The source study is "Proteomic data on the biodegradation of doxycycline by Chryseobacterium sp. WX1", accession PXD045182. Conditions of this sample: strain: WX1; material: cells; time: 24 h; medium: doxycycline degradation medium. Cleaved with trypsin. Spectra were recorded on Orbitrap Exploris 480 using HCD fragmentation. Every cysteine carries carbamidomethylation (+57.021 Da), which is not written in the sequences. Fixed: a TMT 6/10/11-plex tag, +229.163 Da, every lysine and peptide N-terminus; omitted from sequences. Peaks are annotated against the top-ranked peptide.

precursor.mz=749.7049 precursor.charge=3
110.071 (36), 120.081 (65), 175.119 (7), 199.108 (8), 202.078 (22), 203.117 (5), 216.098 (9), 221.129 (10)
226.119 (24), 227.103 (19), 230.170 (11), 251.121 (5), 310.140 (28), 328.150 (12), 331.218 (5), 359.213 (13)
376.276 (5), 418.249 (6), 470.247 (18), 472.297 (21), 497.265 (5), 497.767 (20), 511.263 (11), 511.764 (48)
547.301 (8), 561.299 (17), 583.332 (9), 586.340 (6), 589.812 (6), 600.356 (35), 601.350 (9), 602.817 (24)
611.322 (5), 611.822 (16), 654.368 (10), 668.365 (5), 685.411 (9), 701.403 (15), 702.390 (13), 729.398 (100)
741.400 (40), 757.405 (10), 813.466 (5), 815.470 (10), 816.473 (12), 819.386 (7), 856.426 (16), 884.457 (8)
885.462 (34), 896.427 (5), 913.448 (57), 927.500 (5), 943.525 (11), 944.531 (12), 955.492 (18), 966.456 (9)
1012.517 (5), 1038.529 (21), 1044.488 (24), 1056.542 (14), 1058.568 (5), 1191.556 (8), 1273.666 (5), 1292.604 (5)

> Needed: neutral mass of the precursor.
Multiplying (m/z − 1.00728) by 3 gives a neutral mass of 2246.093 Da.

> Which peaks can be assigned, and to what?
  110.071 imm H
  120.081 imm F
  175.119 y1
  199.108 int(EP-CO)
  227.103 int(EP)
  230.170 tag ion
  310.140 int(PET-H2O)
  328.150 int(PET)
  331.218 a1
  359.213 b1
  470.247 y4
  472.297 b2
  583.332 y5
  600.356 b3
  654.368 y6
  701.403 a4
  729.398 b4
  741.400 y7
  856.426 y8
  896.427 y9-NH3
  913.448 y9
  927.500 a6
  955.492 b6
  1038.529 b7-H2O
  1044.488 y10
  1056.542 b7
  1191.556 y11
  1292.604 y12

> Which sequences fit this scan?
1. EIQEPETFMGN(+0.98)SAIGHTR, 99%

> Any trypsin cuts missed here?
No, none.

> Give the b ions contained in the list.
b1, b2, b3, b4, b6 and b7.

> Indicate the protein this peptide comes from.
Amidophosphoribosyltransferase (purF, A0A0N0ZXU1, Chryseobacterium indologenes), residues 97 to 114.

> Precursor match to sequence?
Expected m/z 749.7020; deviation +3.9 ppm.